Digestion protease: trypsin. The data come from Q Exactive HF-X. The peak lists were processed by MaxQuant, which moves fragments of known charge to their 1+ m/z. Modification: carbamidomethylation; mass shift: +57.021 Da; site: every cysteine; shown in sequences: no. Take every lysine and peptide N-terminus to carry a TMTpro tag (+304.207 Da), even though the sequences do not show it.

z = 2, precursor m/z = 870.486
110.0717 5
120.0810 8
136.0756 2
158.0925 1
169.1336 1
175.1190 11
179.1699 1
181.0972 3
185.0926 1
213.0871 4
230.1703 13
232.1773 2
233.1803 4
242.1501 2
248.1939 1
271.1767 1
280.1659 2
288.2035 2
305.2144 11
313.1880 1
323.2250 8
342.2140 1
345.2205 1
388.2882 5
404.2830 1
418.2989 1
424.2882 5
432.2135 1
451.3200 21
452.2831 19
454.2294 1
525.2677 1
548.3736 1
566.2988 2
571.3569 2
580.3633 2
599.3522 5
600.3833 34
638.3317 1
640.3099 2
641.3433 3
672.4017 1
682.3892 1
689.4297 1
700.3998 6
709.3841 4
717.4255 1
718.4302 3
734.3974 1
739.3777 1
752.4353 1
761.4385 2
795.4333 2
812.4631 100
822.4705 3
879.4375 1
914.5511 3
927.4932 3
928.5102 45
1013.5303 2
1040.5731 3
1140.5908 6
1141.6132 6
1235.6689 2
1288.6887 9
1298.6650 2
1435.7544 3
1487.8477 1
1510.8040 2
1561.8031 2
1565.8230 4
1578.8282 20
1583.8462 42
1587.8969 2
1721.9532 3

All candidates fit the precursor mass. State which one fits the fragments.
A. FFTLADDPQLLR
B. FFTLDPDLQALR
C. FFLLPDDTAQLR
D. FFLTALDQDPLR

Answer: B
Matched b and y ions by option: 10 for A, 13 for B, 7 for C and 8 for D.

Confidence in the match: near certain, 99%
Fragment ions: 120.0810 = imm. F, 158.0925 = y1-17, 175.1190 = y1, 185.0926 = int(DP-28), 213.0871 = int(DP), 242.1501 = int(LQ), 271.1767 = y2-17, 288.2035 = y2, 305.2144 = cleaved tag, 313.1880 = int(LQA), 342.2140 = y3-17, 424.2882 = a1, 452.2831 = b1, 454.2294 = int(PDLQ), 525.2677 = int(PDLQA), 571.3569 = a2, 599.3522 = b2, 600.3833 = y5, 672.4017 = a3, 682.3892 = b3-18, 700.3998 = b3, 795.4333 = y7-17, 812.4631 = y7, 927.4932 = y8, 928.5102 = b5, 1040.5731 = y9, 1140.5908 = b7, 1141.6132 = y10, 1235.6689 = b8-18, 1288.6887 = y11, 1435.7544 = b10-17